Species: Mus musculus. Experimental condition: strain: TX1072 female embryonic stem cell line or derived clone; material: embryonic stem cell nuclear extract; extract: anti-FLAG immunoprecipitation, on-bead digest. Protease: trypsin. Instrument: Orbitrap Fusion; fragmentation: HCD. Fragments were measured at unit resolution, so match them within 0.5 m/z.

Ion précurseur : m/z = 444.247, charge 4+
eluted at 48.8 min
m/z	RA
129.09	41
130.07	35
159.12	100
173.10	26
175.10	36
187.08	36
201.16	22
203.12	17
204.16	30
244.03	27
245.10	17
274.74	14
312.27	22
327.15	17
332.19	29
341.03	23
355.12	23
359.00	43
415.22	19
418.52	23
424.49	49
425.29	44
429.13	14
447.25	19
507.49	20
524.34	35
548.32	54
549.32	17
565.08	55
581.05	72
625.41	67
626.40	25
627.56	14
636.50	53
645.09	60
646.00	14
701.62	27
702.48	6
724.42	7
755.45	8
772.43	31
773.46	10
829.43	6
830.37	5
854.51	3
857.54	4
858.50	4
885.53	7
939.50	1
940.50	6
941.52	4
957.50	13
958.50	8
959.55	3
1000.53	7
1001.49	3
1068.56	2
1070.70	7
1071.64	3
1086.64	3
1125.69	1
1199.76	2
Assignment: EGWLQFRPLVTDKGK, probability 99%
Molecular formula: C82H128N22O22 | Calculated mass: 1772.9574 Da | Bonds covered: 10 of 14 | From protein: Rho GTPase-activating protein 21 (Arhgap21, Q6DFV3) | Protein positions: 929-943
Fragment annotation:
y1-H2O	129.09
immonium W	159.12
b2	187.08
y2	204.16
y5^2	274.74
y3	332.19
b3-H2O	355.12
y8^2 or y4-H2O	429.13
y4	447.25
y9^2	507.49
y5	548.32
y5 iso1	549.32
y10^2	581.05
y11^2	645.09
y12^2	701.62
y8	857.54